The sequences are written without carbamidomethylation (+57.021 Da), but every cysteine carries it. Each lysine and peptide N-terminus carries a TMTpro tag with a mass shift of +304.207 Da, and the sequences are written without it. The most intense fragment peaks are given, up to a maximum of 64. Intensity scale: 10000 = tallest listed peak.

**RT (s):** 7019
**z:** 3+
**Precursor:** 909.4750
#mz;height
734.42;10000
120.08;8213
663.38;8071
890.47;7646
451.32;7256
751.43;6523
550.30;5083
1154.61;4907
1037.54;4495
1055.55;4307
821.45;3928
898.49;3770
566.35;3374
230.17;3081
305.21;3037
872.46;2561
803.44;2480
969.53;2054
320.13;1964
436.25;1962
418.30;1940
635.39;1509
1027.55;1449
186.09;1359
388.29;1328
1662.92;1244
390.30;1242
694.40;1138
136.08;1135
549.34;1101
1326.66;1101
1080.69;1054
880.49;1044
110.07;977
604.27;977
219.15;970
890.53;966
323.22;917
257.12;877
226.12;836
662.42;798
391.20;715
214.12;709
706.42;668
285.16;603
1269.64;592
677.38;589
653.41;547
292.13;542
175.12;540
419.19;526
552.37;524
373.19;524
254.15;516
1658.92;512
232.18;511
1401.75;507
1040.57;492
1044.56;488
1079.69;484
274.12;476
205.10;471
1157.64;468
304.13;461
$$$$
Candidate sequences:
- MNLASSFVN[+0.9840]GFVNAAFGQDK (confident)
Mods: deamidation on N9
Elemental formula: C110[13C]14H190N26[15N]4O36S
Precursor error: +0.0 ppm
Bond coverage: 16 of 19
Protein: 26S proteasome non-ATPase regulatory subunit 2 (Psmd2, Q8VDM4)
Protein positions: 370-389
Taxon: Mus musculus
Residues whose order the peaks leave open: S6-F7, F11-N13
Explained peaks:
immonium F: 120.08
int NA: 186.09
int GF: 205.10
int VN: 214.12
int NAA: 257.12
int VNA: 285.16
intact tag: 305.21
int N[+0.9840]GF: 320.13
int FVN[+0.9840]G: 419.19
b1: 436.25
y1: 451.32
b2: 550.30
y2: 566.35
a3: 635.39
b3: 663.38
y3-NH3: 677.38
y3: 694.40
a4: 706.42
b4: 734.42
y4: 751.43
b5-H2O: 803.44
b5: 821.45
y5-H2O: 880.49
b6-H2O: 890.47
y5: 898.49
y6: 969.53
a7: 1027.55
b7-H2O: 1037.54
y7: 1040.57
b7: 1055.55
b8: 1154.61
b9: 1269.64
b10: 1326.66

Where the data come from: Sample species: Mus musculus. The study asks whether the phosphatases Phlpp1 and Phlpp2 regulate endochondral ossification and how their loss changes chondrocyte signaling. Chondrocytes from wild type, Phlpp1-/-, Phlpp2-/- and Phlpp1/2 double knockout mice were profiled by TMTpro-multiplexed total and phospho-proteomics, alongside transcriptomics. Recorded for this sample: material: chondrocytes; extract: total protein (unenriched); fraction: 03. Cleaved with trypsin. Run on Orbitrap Fusion Lumos.